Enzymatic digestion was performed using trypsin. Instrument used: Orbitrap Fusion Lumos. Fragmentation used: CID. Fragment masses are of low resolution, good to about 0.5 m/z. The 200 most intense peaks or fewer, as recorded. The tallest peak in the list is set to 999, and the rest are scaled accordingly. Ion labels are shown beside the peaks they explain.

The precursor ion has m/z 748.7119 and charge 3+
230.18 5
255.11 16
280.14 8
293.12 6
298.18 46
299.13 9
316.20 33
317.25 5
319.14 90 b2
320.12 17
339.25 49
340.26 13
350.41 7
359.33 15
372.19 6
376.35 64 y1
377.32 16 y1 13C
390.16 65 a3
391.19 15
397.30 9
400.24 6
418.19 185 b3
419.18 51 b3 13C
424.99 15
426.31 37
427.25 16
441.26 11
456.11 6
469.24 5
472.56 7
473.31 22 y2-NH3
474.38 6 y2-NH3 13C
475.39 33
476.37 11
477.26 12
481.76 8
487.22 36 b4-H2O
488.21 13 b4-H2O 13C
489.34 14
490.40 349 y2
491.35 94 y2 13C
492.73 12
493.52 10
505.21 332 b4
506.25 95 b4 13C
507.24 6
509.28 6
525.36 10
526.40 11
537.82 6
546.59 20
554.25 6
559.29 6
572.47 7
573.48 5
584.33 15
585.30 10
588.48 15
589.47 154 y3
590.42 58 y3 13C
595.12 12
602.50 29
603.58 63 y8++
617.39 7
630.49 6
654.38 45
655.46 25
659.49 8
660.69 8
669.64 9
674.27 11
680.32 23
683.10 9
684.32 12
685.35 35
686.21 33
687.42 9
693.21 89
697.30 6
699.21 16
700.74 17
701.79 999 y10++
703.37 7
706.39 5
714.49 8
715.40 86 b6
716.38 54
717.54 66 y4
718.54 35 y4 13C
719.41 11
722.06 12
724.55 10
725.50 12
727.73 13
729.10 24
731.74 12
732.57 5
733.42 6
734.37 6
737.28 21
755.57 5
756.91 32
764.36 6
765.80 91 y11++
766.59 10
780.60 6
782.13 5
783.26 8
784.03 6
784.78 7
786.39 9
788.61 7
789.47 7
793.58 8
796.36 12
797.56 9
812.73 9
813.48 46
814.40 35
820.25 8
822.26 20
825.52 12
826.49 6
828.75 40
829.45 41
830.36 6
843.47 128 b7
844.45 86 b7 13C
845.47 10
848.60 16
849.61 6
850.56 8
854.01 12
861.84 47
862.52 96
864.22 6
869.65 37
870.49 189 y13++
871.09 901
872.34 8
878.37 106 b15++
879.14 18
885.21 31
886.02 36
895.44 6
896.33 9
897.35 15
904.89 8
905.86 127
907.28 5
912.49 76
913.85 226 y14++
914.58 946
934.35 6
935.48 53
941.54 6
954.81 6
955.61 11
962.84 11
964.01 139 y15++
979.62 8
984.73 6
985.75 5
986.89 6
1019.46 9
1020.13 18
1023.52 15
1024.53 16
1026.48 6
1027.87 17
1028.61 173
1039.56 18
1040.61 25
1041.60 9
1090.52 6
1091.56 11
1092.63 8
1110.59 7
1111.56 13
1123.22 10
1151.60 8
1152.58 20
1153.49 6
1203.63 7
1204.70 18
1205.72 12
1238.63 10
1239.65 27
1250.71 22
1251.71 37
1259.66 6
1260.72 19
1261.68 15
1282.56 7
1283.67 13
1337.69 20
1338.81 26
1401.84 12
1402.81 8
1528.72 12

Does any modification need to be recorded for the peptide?
Yes, it carries acetylation on the N-terminus, oxidation on M1 and a TMT 6/10/11-plex tag on K17.

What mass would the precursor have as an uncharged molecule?
2243.114 Da. Working: subtract the proton mass 1.00728 from the m/z, then multiply by 3.

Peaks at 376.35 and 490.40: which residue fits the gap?
A residue mass of 114.04, that of asparagine (N), matches the observed gap of 114.05.

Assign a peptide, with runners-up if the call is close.
1) (+42.01)-M(+15.99)EVSPLQPVNENMQVNK(+229.16): 99%

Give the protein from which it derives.
DNA topoisomerase 2-alpha (TOP2A, P11388), residues 1 to 17.

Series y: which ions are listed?
y1, y2, y3, y4, y8, y10, y11, y13, y14 and y15.